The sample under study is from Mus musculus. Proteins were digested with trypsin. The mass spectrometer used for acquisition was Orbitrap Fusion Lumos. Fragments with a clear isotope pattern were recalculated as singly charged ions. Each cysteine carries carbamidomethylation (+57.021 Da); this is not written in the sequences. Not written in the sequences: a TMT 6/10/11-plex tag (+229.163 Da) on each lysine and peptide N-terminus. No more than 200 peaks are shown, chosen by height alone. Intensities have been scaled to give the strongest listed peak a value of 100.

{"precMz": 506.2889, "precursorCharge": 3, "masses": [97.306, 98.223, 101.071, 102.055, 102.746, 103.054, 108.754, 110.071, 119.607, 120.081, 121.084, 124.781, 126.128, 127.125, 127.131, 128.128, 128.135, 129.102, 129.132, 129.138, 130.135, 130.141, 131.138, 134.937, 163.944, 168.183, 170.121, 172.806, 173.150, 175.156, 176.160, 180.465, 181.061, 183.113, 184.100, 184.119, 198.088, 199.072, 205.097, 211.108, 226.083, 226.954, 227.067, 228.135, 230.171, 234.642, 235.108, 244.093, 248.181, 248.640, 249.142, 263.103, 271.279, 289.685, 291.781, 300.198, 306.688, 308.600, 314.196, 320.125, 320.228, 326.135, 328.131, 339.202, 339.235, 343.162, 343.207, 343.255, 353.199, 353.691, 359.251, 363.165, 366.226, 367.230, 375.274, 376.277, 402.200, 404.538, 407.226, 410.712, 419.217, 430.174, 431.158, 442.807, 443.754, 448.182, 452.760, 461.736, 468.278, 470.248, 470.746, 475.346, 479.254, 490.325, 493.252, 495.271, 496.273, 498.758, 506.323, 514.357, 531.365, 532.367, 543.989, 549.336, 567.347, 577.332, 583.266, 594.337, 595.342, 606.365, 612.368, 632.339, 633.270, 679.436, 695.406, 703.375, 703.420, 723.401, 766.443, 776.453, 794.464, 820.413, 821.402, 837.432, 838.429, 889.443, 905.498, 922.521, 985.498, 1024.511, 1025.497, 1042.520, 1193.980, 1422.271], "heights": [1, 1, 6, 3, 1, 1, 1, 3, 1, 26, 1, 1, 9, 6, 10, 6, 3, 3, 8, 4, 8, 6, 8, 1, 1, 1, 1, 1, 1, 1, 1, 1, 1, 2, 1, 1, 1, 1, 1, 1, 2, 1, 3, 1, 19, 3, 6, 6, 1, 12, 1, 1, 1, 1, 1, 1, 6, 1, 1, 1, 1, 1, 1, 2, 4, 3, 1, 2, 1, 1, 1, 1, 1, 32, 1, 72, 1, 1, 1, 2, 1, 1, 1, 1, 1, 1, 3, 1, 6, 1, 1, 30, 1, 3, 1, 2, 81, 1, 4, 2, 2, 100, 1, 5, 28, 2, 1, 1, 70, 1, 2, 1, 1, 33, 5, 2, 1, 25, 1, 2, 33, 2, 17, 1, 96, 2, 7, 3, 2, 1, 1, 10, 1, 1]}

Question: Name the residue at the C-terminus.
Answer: Lysine, symbol K.

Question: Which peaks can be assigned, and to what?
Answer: y1 (376.277), y2 (475.346), y3 (532.367), y4 (679.436), y5 (794.464), y6 (922.521), b1 (367.230), b2 (496.273), b2++ (248.640), b3 (595.342), b4 (723.401), b5 (838.429), b6 (985.498), b6++ (493.252), b7 (1042.520), y1-NH3 (359.251), y3-H2O (514.357), y5-H2O (776.453), y6-NH3 (905.498), y6-H2O++ (452.760), b3-H2O (577.332), b4-H2O++ (353.199), b4-NH3++ (353.691), b5-H2O (820.413), b5-NH3 (821.402), b5-H2O++ (410.712), b7-H2O (1024.511), b7-NH3 (1025.497), a1 (339.235), a2 (468.278), a3 (567.347), a4 (695.406), int. FG (205.097), int. VQ (228.135), int. DF-CO (235.108), int. QD (244.093), int. DF (263.103), int. DFG (320.125), int. VQD (343.162), int. QDFG (448.182), imm. Q (101.071), imm. E (102.055), imm. H (110.071), imm. F (120.081), tag ion (230.171), tag reporter (126.128), tag reporter (127.125), tag reporter (127.131), tag reporter (128.128), tag reporter (128.135), tag reporter (129.132), tag reporter (129.138), tag reporter (130.135), tag reporter (130.141), tag reporter (131.138), imm. F isotope (121.084), b2++ isotope (249.142)

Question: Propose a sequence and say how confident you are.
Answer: HEVQDFGVK
Certainty: near certain, 99%

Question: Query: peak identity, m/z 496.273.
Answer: The m/z 496.273 peak is b2, meaning the first 2 residues (HE), charge 1+.

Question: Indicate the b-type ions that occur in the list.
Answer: b1, b2, b3, b4, b5, b6 and b7.

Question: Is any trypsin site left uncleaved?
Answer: None.